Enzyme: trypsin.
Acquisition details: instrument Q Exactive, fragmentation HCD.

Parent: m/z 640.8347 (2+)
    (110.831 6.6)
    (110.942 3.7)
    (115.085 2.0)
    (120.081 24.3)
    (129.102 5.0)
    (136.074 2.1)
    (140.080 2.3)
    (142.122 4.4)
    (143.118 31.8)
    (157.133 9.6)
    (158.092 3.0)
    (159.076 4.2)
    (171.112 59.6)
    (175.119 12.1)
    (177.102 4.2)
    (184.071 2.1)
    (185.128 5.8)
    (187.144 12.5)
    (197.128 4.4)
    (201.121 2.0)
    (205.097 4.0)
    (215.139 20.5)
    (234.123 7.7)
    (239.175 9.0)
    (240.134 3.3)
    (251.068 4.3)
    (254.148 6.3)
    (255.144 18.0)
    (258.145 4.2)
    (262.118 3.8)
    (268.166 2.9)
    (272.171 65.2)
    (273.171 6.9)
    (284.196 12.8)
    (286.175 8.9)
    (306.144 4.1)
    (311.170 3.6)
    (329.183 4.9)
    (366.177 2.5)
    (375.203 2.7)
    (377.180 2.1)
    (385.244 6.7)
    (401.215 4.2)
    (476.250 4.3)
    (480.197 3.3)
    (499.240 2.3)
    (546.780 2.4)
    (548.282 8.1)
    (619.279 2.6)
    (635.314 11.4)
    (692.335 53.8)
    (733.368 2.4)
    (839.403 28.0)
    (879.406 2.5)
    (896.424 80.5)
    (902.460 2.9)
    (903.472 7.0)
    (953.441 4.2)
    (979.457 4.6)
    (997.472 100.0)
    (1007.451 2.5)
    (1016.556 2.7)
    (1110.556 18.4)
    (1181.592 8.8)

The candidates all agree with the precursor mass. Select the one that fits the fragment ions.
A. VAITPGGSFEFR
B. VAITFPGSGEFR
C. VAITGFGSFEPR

Answer: C

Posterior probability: 0.99
Annotation:
  175.119 y(1) +R
  272.171 y(2) +P
  401.215 y(3) +E
  548.282 y(4) +F
  635.314 y(5) +S
  692.335 y(6) +G
  839.403 y(7) +F
  896.424 y(8) +G
  997.472 y(9) +T
  499.240 y(9) 2+
  1110.556 y(10) +I
  1181.592 y(11) +A
  171.112 b(2) +VA
  284.196 b(3) +I
  385.244 b(4) +T
  158.092 y(1)-NH3
  255.144 y(2)-NH3
  879.406 y(8)-NH3
  979.457 y(9)-H2O
  546.780 y(10)-H2O 2+
  143.118 a(2)
  157.133 internal-AI-CO
  159.076 internal-TG
  177.102 internal-GF-CO
  185.128 internal-AI
  187.144 internal-IT-CO
  197.128 internal-IT-H2O
  205.097 internal-GF
  215.139 internal-IT
  262.118 internal-GFG
  268.166 internal-AIT-H2O
  286.175 internal-AIT
  306.144 internal-TGF
  120.081 imm F